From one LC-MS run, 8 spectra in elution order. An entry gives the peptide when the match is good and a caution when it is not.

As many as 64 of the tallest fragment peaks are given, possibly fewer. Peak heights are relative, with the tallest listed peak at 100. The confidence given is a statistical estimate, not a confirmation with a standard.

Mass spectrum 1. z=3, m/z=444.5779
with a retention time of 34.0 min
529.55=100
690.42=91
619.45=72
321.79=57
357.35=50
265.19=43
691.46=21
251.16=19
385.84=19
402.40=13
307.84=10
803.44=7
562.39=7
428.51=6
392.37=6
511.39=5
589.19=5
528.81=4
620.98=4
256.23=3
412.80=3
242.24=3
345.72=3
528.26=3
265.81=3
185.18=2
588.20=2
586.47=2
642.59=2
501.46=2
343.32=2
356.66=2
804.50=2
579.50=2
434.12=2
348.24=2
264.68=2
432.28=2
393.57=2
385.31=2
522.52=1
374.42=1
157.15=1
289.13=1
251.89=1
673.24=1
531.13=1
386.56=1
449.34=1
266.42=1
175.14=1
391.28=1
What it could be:
  [TMTpro]-SHIAGLC[Carbamidomethyl]NR - high, 99%
Mass error: +1.4 ppm
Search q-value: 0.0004
Measured neutral mass: 1330.712 Da
Order taken from the database: L6-R9
Peak labels: {"562.39": "y4", "619.45": "y5 +G", "690.42": "y6 +A", "345.72": "y6²⁺", "803.44": "y7 +I", "402.40": "y7²⁺", "392.37": "b1 +[TMTpro]-S", "529.55": "b2 +H", "265.19": "b2²⁺", "642.59": "b3 +I", "321.79": "b3²⁺", "357.35": "b4²⁺ +A", "385.84": "b5²⁺ +G", "511.39": "b2-H2O", "501.46": "a2", "691.46": "y6 13C", "804.50": "y7 13C"}

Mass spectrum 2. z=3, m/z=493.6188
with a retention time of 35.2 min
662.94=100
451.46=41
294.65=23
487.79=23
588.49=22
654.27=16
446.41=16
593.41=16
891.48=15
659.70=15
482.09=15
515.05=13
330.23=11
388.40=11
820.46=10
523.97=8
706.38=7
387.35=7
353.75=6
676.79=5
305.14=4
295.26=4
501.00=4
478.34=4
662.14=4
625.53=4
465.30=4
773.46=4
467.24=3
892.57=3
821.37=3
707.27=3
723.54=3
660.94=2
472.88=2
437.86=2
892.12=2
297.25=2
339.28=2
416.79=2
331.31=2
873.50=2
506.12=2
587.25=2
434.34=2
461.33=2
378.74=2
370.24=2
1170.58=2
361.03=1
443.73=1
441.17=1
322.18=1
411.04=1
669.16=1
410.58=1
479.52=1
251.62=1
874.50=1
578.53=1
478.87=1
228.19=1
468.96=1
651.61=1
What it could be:
  [TMTpro]-C[Carbamidomethyl]QLNAHK[TMTpro] - high, 99%
Mass error: +1.7 ppm
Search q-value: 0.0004
Measured neutral mass: 1477.835 Da
Order taken from the database: none
Peak labels: {"451.46": "y1 +K[TMTpro]", "588.49": "y2 +H", "294.65": "y2²⁺", "659.70": "y3 +A", "330.23": "y3²⁺", "773.46": "y4 +N", "387.35": "y4²⁺", "339.28": "y6³⁺ +QL", "465.30": "b1 +[TMTpro]-C[Carbamidomethyl]", "593.41": "b2 +Q", "706.38": "b3 +L", "820.46": "b4 +N", "891.48": "b5 +A", "446.41": "b5²⁺", "515.05": "b6²⁺ +H", "487.79": "precursor-H2O³⁺", "707.27": "b3 13C", "821.37": "b4 13C"}

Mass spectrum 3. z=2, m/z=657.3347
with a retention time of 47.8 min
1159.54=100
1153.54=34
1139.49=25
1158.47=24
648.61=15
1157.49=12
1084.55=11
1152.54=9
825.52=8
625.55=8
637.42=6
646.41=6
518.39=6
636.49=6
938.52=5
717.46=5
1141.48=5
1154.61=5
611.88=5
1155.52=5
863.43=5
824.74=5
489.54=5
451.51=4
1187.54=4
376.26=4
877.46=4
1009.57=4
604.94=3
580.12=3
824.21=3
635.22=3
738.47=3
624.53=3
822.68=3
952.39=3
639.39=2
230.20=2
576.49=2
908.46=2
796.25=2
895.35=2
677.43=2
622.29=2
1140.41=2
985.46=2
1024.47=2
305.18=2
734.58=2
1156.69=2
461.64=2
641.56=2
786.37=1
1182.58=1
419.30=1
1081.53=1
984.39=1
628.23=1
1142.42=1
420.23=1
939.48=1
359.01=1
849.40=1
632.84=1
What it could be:
  [TMTpro]-GGVQAC[Carbamidomethyl]FDR - fairly high, 90%
Mass error: +2.3 ppm
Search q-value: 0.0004
Measured neutral mass: 1312.655 Da
Order taken from the database: G2-V3, C6-D8
Peak labels: {"796.25": "y6", "952.39": "y8 +GV", "518.39": "b3 +[TMTpro]-GGV", "646.41": "b4 +Q", "717.46": "b5 +A", "1139.49": "b8 +C[Carbamidomethyl]FD", "648.61": "precursor-H2O²⁺", "1140.41": "b8 13C"}

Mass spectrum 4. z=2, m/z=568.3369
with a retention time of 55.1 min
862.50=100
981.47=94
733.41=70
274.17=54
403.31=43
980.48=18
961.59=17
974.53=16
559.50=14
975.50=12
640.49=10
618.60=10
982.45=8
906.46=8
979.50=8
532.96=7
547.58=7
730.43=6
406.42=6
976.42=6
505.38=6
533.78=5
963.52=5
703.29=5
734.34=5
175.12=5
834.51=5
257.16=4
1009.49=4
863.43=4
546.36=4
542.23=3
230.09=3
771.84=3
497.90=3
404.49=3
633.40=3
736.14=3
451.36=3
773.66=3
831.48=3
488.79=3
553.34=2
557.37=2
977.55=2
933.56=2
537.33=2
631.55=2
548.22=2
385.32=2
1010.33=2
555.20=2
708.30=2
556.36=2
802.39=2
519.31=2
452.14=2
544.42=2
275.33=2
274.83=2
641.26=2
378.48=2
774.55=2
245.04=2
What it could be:
  [TMTpro]-TVIDEVR - high, 99%
Mass error: +2.0 ppm
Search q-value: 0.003
Measured neutral mass: 1134.659 Da
Order taken from the database: none
Peak labels: {"175.12": "y1 +R", "274.17": "y2 +V", "403.31": "y3 +E", "730.43": "y6 +VID", "406.42": "b1 +[TMTpro]-T", "505.38": "b2 +V", "618.60": "b3 +I", "733.41": "b4 +D", "862.50": "b5 +E", "961.59": "b6 +V", "257.16": "y2-NH3", "385.32": "y3-H2O", "834.51": "a5", "933.56": "a6", "559.50": "precursor-H2O²⁺", "404.49": "y3 13C", "734.34": "b4 13C", "863.43": "b5 13C"}

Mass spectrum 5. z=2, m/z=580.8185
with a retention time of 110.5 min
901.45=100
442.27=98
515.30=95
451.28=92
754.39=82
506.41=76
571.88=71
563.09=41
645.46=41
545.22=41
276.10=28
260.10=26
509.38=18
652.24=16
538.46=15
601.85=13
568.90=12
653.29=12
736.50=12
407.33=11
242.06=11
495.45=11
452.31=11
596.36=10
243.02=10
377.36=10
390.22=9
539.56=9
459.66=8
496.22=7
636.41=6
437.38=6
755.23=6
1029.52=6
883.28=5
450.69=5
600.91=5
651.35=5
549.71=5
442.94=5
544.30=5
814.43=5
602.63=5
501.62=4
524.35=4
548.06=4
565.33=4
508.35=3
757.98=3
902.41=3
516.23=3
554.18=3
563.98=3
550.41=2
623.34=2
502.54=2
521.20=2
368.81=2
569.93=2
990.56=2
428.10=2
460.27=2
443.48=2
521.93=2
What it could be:
  [TMTpro]-GFSGTFQL - high, 99%
Mass error: +2.3 ppm
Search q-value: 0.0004
Measured neutral mass: 1159.622 Da
Order taken from the database: G1-F2
Peak labels: {"260.10": "y2 +QL", "407.33": "y3 +F", "508.35": "y4 +T", "565.33": "y5 +G", "652.24": "y6 +S", "509.38": "b2 +[TMTpro]-GF", "596.36": "b3 +S", "754.39": "b5 +GT", "901.45": "b6 +F", "1029.52": "b7 +Q", "242.06": "y2-H2O", "390.22": "y3-NH3", "571.88": "precursor-H2O²⁺", "755.23": "b5 13C", "902.41": "b6 13C"}

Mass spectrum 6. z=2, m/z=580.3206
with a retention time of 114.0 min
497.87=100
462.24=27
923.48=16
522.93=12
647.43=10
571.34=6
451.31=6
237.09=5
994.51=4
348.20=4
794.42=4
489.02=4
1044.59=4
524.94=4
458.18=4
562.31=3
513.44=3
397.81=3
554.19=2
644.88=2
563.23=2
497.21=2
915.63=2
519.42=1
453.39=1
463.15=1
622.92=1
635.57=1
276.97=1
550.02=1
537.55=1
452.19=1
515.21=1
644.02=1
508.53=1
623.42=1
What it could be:
  [TMTpro]-TLQFEAF - high, 99%
Mass error: +1.8 ppm
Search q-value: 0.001
Measured neutral mass: 1158.627 Da
Order taken from the database: T1-Q3
Peak labels: {"237.09": "y2 +AF", "647.43": "b3 +[TMTpro]-TLQ", "794.42": "b4 +F", "923.48": "b5 +E", "994.51": "b6 +A", "348.20": "y3-H2O", "571.34": "precursor-H2O²⁺"}

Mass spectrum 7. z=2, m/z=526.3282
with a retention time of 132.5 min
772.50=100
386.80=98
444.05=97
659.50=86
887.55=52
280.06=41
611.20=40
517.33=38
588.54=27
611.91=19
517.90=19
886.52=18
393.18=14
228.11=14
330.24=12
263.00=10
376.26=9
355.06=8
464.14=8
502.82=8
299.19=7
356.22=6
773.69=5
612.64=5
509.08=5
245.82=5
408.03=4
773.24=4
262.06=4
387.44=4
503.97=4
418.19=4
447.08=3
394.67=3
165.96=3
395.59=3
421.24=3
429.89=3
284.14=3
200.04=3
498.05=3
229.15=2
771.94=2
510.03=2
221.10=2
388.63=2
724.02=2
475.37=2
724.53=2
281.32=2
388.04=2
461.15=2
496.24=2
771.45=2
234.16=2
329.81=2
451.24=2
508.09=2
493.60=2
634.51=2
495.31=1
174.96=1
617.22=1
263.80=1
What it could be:
  [TMTpro]-LGLALNF - high, 99%
Mass error: +1.9 ppm
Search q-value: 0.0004
Measured neutral mass: 1050.642 Da
Order taken from the database: G2-L3
Peak labels: {"165.96": "y1 +F", "280.06": "y2 +N", "393.18": "y3 +L", "464.14": "y4 +A", "418.19": "b1 +[TMTpro]-L", "588.54": "b3 +GL", "659.50": "b4 +A", "772.50": "b5 +L", "886.52": "b6 +N", "262.06": "y2-H2O", "263.00": "y2-NH3", "376.26": "y3-NH3", "517.33": "precursor-H2O²⁺"}

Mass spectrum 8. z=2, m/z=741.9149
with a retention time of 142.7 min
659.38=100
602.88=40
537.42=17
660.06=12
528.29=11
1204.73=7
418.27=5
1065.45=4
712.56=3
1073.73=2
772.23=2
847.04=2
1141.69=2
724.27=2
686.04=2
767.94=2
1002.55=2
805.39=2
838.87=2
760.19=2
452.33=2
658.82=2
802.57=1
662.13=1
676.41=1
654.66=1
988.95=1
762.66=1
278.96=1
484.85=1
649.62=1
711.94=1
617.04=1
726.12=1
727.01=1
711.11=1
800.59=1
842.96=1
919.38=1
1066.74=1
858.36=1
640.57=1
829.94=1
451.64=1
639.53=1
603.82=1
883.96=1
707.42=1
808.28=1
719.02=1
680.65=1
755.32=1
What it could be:
  [TMTpro]-LPGISETAMIF - medium, 80%
  another sequence or form - very low, 20%
Measured neutral mass: 1481.815 Da
Peak labels: {"1065.45": "y10", "418.27": "b1 +[TMTpro]-L", "1073.73": "b8", "1204.73": "b9 +M"}

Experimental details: The sample material stems from Mus musculus. Sample details: material: retina; mixed conditions: nine mouse strains at 4, 12 and 18 months, both sexes, plus pooled carrier channel. Protein digestion was performed with trypsin. Instrument: Orbitrap Eclipse, CID. Fragment tolerance: 0.5 m/z.